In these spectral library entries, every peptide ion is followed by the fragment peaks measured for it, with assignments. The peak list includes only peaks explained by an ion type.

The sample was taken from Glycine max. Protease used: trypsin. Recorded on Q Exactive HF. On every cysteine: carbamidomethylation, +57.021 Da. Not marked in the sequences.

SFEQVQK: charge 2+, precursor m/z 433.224
72.0816 (116) <Imm-V>
84.0450 (194) <Imm-E-H2O>
84.0814 (191) <Imm-K-NH3>
101.0713 (69) <Imm-Q>
102.0555 (140) <Imm-E>
120.0810 (331) <Imm-F>
129.1024 (195) <y1-H2O>
130.0864 (92) <y1-NH3>
147.1128 (175) <y1>
207.1128 (999) <a2>
228.1345 (64) <internal-QV>
235.1079 (98) <b2>
240.0973 (69) <internal-EQ-H2O>
257.1599 (69) <y2-H2O>
258.1082 (90) <internal-EQ>
258.1446 (132) <y2-NH3>
275.1713 (89) <y2>
374.2397 (69) <y3>
613.3296 (44) <y5-H2O>
631.3398 (135) <y5>
Estimated probability: 0.98

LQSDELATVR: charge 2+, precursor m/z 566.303
84.0449 (142) <Imm-E-H2O>
86.0969 (999) <Imm-L/I>
101.0713 (60) <Imm-Q>
102.0554 (107) <Imm-E>
175.1187 (161) <y1>
225.1228 (81) <b2-NH3>
242.1498 (129) <b2>
446.2721 (69) <y4>
559.3566 (60) <y5>
803.4285 (56) <y7>
890.4554 (296) <y8>
Estimated probability: 0.99

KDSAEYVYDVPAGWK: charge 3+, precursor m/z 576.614
129.1022 (156) <y1-H2O>
130.0863 (53) <y1-NH3>
136.0756 (999) <Imm-Y>
141.1021 (52) <internal-PA-CO>
147.1127 (107) <y1>
159.0911 (75) <Imm-W>
169.0971 (79) <internal-PA>
226.1184 (162) <b2-H2O>
244.1291 (108) <b2>
251.1024 (51) <internal-YD-CO>
279.0970 (196) <internal-YD>
279.6548 (93) <y5 2+>
288.1192 (43) <internal-SAE>
333.1916 (113) <y2>
378.1676 (46) <internal-VYD>
390.2130 (192) <y3>
412.1960 (110) <internal-PAGW>
461.2500 (154) <y4>
513.2291 (56) <b5-H2O>
531.2402 (226) <b5>
558.3032 (822) <y5>
657.3710 (199) <y6>
666.3047 (83) <a6>
694.3030 (413) <b6>
765.3774 (49) <a7>
772.3986 (221) <y7>
793.3733 (236) <b7>
935.4612 (207) <y8>
1071.4563 (85) <b9>
Estimated probability: 0.99

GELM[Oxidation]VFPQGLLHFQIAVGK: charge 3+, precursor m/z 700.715
147.1120 (370) <y1>
159.0756 (398) <a2>
186.1233 (146) <y2-H2O>
187.0711 (706) <b2>
204.1340 (999) <y2>
215.1385 (358) <internal-EL-CO>
219.1154 (372) <internal-M[Oxidation]V-CO>
226.1181 (453) <internal-PQ>
243.1334 (179) <internal-EL>
247.1111 (462) <internal-M[Oxidation]V>
261.1254 (602) <internal-LM[Oxidation]>
283.1406 (153) <internal-PQG>
300.1543 (852) <b3>
303.2024 (619) <y3>
360.1962 (169) <internal-LM[Oxidation]V>
374.2387 (376) <y4>
394.1802 (328) <internal-M[Oxidation]VF>
629.3326 (136) <b6-CH4SO>
704.4099 (480) <y13 2+>
762.4511 (283) <y7>
899.5106 (442) <y8>
1182.6871 (149) <y11>
1407.8154 (124) <y13>
Estimated probability: 0.99

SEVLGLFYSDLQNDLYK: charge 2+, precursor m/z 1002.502
147.1122 (32) <y1>
185.1641 (57) <internal-VL-CO>
189.0867 (182) <a2>
213.1593 (75) <internal-VL>
217.0812 (999) <b2>
270.1801 (82) <internal-VLG>
284.1964 (93) <internal-LGL>
298.1393 (89) <b3-H2O>
310.1751 (112) <y2>
316.1496 (625) <b3>
318.1811 (89) <internal-GLF>
358.1355 (58) <internal-QND>
423.2585 (108) <y3>
458.2618 (97) <a5>
468.2440 (185) <b5-H2O>
486.2571 (183) <b5>
538.2858 (64) <y4>
571.3455 (64) <a6>
581.3303 (83) <b6-H2O>
599.3394 (84) <b6>
652.3279 (181) <y5>
763.3647 (71) <y6-NH3>
780.3878 (122) <y6>
893.4653 (191) <y7>
1008.4943 (89) <y8>
1095.5266 (274) <y9>
1258.5891 (361) <y10>
1405.6569 (376) <y11>
1518.7485 (84) <y12>
1575.7523 (274) <y13>
1688.8516 (74) <y14>
Estimated probability: 0.99